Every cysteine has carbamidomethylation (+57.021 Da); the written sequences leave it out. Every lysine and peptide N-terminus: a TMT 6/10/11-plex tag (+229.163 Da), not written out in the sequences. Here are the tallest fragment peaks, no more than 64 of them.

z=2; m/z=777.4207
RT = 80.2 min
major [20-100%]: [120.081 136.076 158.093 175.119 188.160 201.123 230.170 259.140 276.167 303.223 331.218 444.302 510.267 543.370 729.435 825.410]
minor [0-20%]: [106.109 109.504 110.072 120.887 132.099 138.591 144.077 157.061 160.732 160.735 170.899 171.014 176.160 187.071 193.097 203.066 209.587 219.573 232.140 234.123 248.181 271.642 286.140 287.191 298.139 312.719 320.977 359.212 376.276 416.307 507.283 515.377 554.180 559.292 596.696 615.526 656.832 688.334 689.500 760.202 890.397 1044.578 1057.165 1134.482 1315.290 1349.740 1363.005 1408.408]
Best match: TLVADISDAYTR
Confidence in the match: firm
Chemical formula: C65[13C]4H113N16[15N]O23 | Precursor mass error: -2.0 ppm | Matched intensity: 55% | Species: Drosophila melanogaster | Neutral mass: 1552.827 Da | Stretches of unproven order: A4-D5, I6-D8, A9-Y10
Peak identities:
mz,ion
136.08,immonium Y
158.09,y1-17
175.12,y1
187.07,AD internal
201.12,IS internal
203.07,SD internal
230.17,intact tag
259.14,y2-17
276.17,y2
286.14,VAD internal
303.22,a1
331.22,b1
416.31,a2
444.30,b2
510.27,y4
515.38,a3
543.37,b3
729.44,b5
825.41,y7
1044.58,b8

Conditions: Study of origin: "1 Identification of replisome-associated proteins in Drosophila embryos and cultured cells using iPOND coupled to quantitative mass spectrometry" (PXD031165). The biological source of the sample is Drosophila melanogaster. Sample conditions: material: whole embryos; time: 3-5 h after egg laying (post-MZT); extract: iPOND streptavidin pull-down of EdU-labelled nascent chromatin; multiplexed conditions: EdU pulse and thymidine chase replicates. Enzyme used for proteolysis: trypsin. For these spectra the fragmentation method was HCD.